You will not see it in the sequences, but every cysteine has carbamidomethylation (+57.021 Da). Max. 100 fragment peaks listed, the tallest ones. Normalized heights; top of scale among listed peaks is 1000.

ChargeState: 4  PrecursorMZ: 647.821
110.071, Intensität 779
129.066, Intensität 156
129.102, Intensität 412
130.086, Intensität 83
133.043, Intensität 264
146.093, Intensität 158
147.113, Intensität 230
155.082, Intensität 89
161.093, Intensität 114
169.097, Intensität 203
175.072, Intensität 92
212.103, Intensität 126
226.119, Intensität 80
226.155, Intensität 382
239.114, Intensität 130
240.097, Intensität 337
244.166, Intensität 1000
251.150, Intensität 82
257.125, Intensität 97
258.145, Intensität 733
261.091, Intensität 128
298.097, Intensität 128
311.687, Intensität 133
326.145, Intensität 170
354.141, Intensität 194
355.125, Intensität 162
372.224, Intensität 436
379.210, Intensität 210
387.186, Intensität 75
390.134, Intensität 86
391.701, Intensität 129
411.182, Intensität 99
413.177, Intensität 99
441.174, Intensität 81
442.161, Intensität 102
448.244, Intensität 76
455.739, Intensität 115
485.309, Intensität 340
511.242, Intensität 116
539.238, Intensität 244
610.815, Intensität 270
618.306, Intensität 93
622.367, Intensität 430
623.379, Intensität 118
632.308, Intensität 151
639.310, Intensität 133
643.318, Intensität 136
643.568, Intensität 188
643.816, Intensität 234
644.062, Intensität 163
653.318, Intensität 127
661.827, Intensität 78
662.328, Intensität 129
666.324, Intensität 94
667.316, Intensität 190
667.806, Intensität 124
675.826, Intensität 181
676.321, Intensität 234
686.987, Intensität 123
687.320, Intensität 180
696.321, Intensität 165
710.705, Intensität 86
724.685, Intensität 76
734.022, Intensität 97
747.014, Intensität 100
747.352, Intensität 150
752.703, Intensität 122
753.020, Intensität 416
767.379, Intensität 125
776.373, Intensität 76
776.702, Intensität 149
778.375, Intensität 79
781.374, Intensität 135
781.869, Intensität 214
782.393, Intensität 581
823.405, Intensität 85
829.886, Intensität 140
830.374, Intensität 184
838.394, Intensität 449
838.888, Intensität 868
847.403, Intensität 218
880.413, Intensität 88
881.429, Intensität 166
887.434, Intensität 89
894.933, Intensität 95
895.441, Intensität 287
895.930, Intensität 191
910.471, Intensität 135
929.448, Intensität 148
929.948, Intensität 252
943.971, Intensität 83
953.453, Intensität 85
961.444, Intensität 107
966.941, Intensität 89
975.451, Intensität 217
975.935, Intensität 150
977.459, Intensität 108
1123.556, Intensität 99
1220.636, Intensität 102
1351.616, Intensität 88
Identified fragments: 147.11: y_1, 244.17: y_2, 372.22: y_4, 485.31: y_5, 622.37: y_6, 311.69: y_6^2+, 782.39: y_7, 391.70: y_7^2+, 448.24: y_8^2+, 1123.56: y_11, 1220.64: y_12, 610.82: y_12^2+, 710.71: y_20^3+, 257.13: b_2, 847.40: b_16^2+, 129.10: y_1-H2O, 130.09: y_1-NH3, 226.16: y_2-H2O, 943.97: y_18-H2O^2+, 239.11: b_2-H2O, 240.10: b_2-NH3, 354.14: b_3-H2O, 355.13: b_3-NH3, 441.17: b_4-H2O, 442.16: b_4-NH3, 666.32: b_6-H2O, 632.31: b_11-H2O^2+, 1351.62: b_12-NH3, 675.83: b_12-H2O^2+, 676.32: b_12-NH3^2+, 781.37: b_15-H2O^2+, 781.87: b_15-NH3^2+, 838.39: b_16-H2O^2+, 838.89: b_16-NH3^2+, 894.93: b_17-H2O^2+, 975.45: b_18-NH3^2+, 643.32: precursor-H2O^4+, 643.57: precursor-NH3^4+, 129.07: internal-GA, 155.08: internal-PG, 169.10: internal-AP, 212.10: internal-PGG, 226.12: internal-PQ, 251.15: internal-HL, 258.15: internal-KE, 298.10: internal-CH, 326.15: internal-PGGN, 379.21: internal-HLGA, 411.18: internal-ICH, 110.07: imm. H, 133.04: imm. C(cam), 643.82: precursor-NH3^4+ iso1, 644.06: precursor-NH3^4+ iso2
Candidate sequences:
1. QQDSPKERSPQSPGGNICHLGAPK: very likely, 90%
Chemical formula: C107H174N36O37S
Monoisotopic mass: 2587.2561 Da
Intensity explained: 67%
Precursor neutral mass: 2587.255 Da

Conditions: Sample details: run type: standard. MS2 fragmentation method: HCD. No biological sample was used; the peptides were synthesised.